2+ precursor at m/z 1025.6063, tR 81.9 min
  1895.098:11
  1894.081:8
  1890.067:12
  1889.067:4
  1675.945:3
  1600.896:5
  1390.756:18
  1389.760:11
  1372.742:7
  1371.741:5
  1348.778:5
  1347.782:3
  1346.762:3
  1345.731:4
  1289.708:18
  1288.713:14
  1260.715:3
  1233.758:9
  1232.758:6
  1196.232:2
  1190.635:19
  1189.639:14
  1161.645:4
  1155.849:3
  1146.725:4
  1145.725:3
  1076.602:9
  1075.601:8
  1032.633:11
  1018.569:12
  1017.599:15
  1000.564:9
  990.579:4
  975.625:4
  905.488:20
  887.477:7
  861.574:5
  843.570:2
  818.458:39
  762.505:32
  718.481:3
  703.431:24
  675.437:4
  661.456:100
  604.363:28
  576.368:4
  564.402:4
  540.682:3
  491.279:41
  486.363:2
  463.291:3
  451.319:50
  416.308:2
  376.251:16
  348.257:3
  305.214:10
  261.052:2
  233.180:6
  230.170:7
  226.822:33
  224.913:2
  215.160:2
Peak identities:
ion	m/z
y1 +K[TMTpro]	451.319
y2 +I	564.402
y3 +P	661.456
y4 +T	762.505
y5 +V	861.574
y6 +N	975.625
y7 +G	1032.633
y8 +L	1145.725
y9 +S	1232.758
y10 +D	1347.782
b1 +[TMTpro]-A	376.251
b2 +D	491.279
b3 +L	604.363
b4 +V	703.431
b5 +D	818.458
b6 +S	905.488
b7 +L	1018.569
b8 +G	1075.601
b9 +N	1189.639
b10 +V	1288.713
b11 +T	1389.760
y5-H2O	843.570
b6-H2O	887.477
b7-H2O	1000.564
b11-H2O	1371.741
b11-NH3	1372.742
a1	348.257
a2	463.291
a3	576.368
a4	675.437
a7	990.579
a9	1161.645
a10	1260.715
whole tag	305.214
b8+i	1076.602
y8+i	1146.725
b9+i	1190.635
y9+i	1233.758
b10+i	1289.708
b11+i	1390.756
Rank 1: [TMTpro]-ADLVDSLGNVTPIK[TMTpro]
Match confidence: 0.99
Chemical formula: C79[13C]14H158N18[15N]4O28
Monoisotopic mass: 2049.1967 Da
Error: +0.7 ppm
Matched intensity: 81%
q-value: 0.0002
Source protein: Uncharacterized protein (Bd2212, Q6ML11)
Location: 197-210
Species: Bdellovibrio bacteriovorus
Measured neutral mass: 2049.198 Da

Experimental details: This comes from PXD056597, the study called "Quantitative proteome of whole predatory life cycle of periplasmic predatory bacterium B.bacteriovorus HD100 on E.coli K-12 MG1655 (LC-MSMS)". Origin (species): Bdellovibrio bacteriovorus HD100. enzyme=trypsin. The instrument in this experiment was Orbitrap Fusion Lumos.